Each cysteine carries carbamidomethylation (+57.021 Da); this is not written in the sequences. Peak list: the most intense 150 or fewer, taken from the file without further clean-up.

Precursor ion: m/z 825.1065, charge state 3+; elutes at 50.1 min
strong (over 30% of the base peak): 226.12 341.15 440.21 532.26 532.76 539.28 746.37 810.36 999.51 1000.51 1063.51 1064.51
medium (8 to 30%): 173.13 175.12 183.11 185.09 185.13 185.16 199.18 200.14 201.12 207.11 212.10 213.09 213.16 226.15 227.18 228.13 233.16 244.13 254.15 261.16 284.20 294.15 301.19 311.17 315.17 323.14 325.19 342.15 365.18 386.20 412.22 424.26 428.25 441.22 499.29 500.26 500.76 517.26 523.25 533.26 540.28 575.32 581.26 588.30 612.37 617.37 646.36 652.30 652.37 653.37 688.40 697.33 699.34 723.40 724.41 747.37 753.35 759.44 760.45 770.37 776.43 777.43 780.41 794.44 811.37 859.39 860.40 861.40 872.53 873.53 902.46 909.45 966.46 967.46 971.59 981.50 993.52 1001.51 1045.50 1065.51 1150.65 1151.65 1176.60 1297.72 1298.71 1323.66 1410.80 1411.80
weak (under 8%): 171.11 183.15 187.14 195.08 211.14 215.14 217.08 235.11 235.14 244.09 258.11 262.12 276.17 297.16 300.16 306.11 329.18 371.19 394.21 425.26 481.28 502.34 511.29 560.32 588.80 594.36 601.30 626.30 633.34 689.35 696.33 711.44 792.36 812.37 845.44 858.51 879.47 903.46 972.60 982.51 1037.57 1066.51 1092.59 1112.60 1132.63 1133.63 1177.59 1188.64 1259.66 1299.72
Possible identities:
  DPQVVLAADKLFLPGVGTASEAM[Oxidation]K	99%
Modifications: oxidation on M23; Elemental formula: C110H181N27O35S; Theoretical neutral mass: 2472.2934 Da; Bond coverage: 18 of 23; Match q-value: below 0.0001; Precursor neutral mass: 2472.298 Da
Fragment annotation: 294.15 is y2; 365.18 is y3; 581.26 is y5; 652.30 is y6; 753.35 is y7; 810.36 is y8; 966.46 is y10; 1063.51 is y11; 532.26 is y11(2+); 1176.60 is y12; 1323.66 is y13; 213.09 is b2; 341.15 is b3; 440.21 is b4; 539.28 is b5; 652.37 is b6; 723.40 is b7; 794.44 is b8; 1037.57 is b10; 1150.65 is b11; 1297.72 is b12; 1410.80 is b13; 301.19 is y3-64; 517.26 is y5-64; 588.30 is y6-64; 689.35 is y7-64; 746.37 is y8-64; 792.36 is y8-18; 845.44 is y9-64; 902.46 is y10-64; 999.51 is y11-64; 1045.50 is y11-18; 500.26 is y11-64(2+); 523.25 is y11-18(2+); 1112.60 is y12-64; 1259.66 is y13-64; 195.08 is b2-18; 323.14 is b3-18; 776.43 is b8-18; 1132.63 is b11-18; 185.09 is a2; 412.22 is a4; 511.29 is a5; 183.15 is int(LP-28); 185.13 is int(LA); 185.16 is int(VL-28); 200.14 is int(QV-28); 211.14 is int(LP); 213.16 is int(VL); 217.08 is int(SE); 226.12 is int(PQ); 228.13 is int(QV); 233.16 is int(LF-28); 244.13 is int(DK); 254.15 is int(PGV); 258.11 is int(AAD); 261.16 is int(LF); 284.20 is int(VLA); 311.17 is int(PGVG); 315.17 is int(ADK); 325.19 is int(PQV); 329.18 is int(VGTA); 371.19 is int(LAAD); 386.20 is int(AADK); 424.26 is int(PQVV); 428.25 is int(ADKL); 502.34 is int(KLFL); 342.15 is b3 13C; 425.26 is int(PQVV) 13C; 441.22 is b4 13C; 500.76 is y11-64(2+) 13C; 532.76 is y11(2+) 13C; 533.26 is y11(2+) 13C2; 540.28 is b5 13C; 653.37 is b6 13C; 724.41 is b7 13C; 747.37 is y8-64 13C; 777.43 is b8-18 13C; 811.37 is y8 13C; 812.37 is y8 13C2; 903.46 is y10-64 13C; 967.46 is y10 13C; 1000.51 is y11-64 13C; 1001.51 is y11-64 13C2; 1064.51 is y11 13C; 1065.51 is y11 13C2; 1066.51 is y11 13C3; 1133.63 is b11-18 13C; 1151.65 is b11 13C; 1177.59 is y12 13C; 1298.71 is b12 13C; 1299.72 is b12 13C2; 1411.80 is b13 13C

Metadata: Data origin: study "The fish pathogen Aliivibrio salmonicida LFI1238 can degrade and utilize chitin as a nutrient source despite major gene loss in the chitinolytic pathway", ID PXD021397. Sample organism: Aliivibrio salmonicida LFI1238. Sample conditions: strain: LFI1238; medium: minimal medium with 1% beta-chitin as sole carbon source; time: mid-exponential phase. Proteins were cut into peptides with trypsin. Instrument: Q Exactive; fragmentation: HCD.